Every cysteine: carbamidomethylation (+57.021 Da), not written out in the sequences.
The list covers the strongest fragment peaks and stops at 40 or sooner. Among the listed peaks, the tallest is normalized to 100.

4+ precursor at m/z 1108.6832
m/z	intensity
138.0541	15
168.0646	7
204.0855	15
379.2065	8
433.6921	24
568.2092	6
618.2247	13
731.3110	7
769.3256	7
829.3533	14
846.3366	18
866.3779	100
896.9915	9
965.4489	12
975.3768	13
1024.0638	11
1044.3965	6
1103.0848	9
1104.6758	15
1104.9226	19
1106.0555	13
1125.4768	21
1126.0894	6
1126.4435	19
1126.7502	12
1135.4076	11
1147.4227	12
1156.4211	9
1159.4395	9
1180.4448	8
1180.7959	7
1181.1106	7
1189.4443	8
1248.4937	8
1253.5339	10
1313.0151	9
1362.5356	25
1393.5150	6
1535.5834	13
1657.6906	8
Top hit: GRCEDIDECLNPSTCPDEQCVNSPGSYQCVPCTEGFR and a potassium ion in place of a proton (+37.956 Da), position not fixed by the fragments
Confidence: 40%
Also possible: another sequence or form 60%
Measured neutral mass: 4430.704 Da
Peak identities:
y3 379.2065
y7++ 433.6921
b9++ 568.2092
b5 618.2247
b6 731.3110
y6 769.3256
y14++ 829.3533
b7 846.3366
y7 866.3779
y8 965.4489
b8 975.3768
y9 1125.4768
b9 1135.4076
b10 1248.4937
y10 1253.5339
y22++ 1313.0151
b11 1362.5356
y26++ 1535.5834
y14 1657.6906

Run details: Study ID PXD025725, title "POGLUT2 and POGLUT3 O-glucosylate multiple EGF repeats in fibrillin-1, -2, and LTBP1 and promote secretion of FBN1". The sample derives from Homo sapiens. Recorded for this sample: strain: HEK293T; material: recombinant protein purified from conditioned medium; genotype: wild type; protein: LTBP1. The enzyme used for digestion was trypsin. Peptides were fragmented with HCD and the spectra were recorded on Q Exactive.